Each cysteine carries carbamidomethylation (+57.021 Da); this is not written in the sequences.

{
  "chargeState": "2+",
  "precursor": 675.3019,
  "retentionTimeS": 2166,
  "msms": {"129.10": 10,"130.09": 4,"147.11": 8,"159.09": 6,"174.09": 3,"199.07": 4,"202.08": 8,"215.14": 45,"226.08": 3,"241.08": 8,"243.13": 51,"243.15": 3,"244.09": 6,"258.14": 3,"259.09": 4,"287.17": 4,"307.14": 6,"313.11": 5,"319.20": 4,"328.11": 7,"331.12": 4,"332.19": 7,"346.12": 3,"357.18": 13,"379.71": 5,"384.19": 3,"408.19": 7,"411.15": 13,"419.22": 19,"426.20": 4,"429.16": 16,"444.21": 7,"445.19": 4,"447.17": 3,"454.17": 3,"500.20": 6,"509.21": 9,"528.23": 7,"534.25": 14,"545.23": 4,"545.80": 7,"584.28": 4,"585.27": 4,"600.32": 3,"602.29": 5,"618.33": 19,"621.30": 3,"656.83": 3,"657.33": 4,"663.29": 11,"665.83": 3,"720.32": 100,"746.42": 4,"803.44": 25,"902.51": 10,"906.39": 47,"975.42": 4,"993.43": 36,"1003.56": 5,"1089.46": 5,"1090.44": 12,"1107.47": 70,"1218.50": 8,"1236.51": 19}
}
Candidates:
1. IENSWGEDSGQK | firm, 99%
Precursor mass error: -0.2 ppm
Matched intensity: 72%
Taxon: Candida albicans
Measured neutral mass: 1348.589 Da
Residues whose order the peaks leave open: G10-Q11
Assigned peaks:
m/z 129.10: y1-H2O
m/z 130.09: y1-NH3
m/z 147.11: y1
m/z 159.09: immonium W
m/z 174.09: internal-NS-CO
m/z 202.08: internal-NS
m/z 215.14: a2
m/z 226.08: internal-EN-H2O
m/z 243.13: b2
m/z 244.09: internal-EN
m/z 258.14: y2-NH3
m/z 313.11: internal-ENS-H2O
m/z 331.12: internal-ENS
m/z 332.19: y3
m/z 357.18: b3
m/z 419.22: y4
m/z 426.20: b4-H2O
m/z 444.21: b4
m/z 445.19: y8-NH3++
m/z 534.25: y5
m/z 545.23: y10-H2O++
m/z 663.29: y6
m/z 720.32: y7
m/z 906.39: y8
m/z 975.42: y9-H2O
m/z 993.43: y9
m/z 1089.46: y10-H2O
m/z 1090.44: y10-NH3
m/z 1107.47: y10
m/z 1218.50: y11-H2O
m/z 1236.51: y11

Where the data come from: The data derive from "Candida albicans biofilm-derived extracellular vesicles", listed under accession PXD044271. The sample was taken from Candida albicans. Experimental condition: strain: SC5314; material: biofilm-derived extracellular vesicles; medium: RPMI 1640 with HEPES; time: 48 h biofilm growth. The peptides come from proteins digested with trypsin. The instrument used was Q Exactive HF.